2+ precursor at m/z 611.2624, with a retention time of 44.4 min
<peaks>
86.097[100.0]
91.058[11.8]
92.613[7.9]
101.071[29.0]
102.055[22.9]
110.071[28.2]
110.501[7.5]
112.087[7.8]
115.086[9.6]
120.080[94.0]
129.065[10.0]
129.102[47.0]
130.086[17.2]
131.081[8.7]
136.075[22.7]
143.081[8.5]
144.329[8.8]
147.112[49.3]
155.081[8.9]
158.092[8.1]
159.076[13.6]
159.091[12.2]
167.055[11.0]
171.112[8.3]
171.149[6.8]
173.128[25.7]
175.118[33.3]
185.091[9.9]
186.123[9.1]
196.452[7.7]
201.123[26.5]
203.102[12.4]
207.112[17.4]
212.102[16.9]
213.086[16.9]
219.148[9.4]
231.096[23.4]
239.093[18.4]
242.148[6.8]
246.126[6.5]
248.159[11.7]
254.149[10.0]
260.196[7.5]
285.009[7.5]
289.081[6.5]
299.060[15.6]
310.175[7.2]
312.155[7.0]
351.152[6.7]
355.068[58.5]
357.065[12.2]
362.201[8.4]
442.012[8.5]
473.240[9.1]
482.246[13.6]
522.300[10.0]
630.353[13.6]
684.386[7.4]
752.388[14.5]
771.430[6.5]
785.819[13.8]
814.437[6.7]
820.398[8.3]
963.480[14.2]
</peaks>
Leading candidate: FSDM(ox)EFSNTK (probable, 90%)
Molecular formula: C52H76N12O20S
Theoretical neutral mass: 1220.5020 Da
Matched intensity: 25%
Backbone bonds with an ion: 3 of 9
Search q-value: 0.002
Residues whose order the peaks leave open: F1-S7
Peak annotations: 102.055 = imm. E | 120.080 = imm. F | 129.102 = y1-H2O | 130.086 = y1-NH3 | 147.112 = y1 | 207.112 = a2 | 248.159 = y2 | 362.201 = y3

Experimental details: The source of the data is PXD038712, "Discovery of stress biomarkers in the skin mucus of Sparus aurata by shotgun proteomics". Derived from Sparus aurata. The sample: material: skin mucus; treatment: repeated net-handling. Digestion of the proteins employed trypsin. Spectra were acquired on Q Exactive.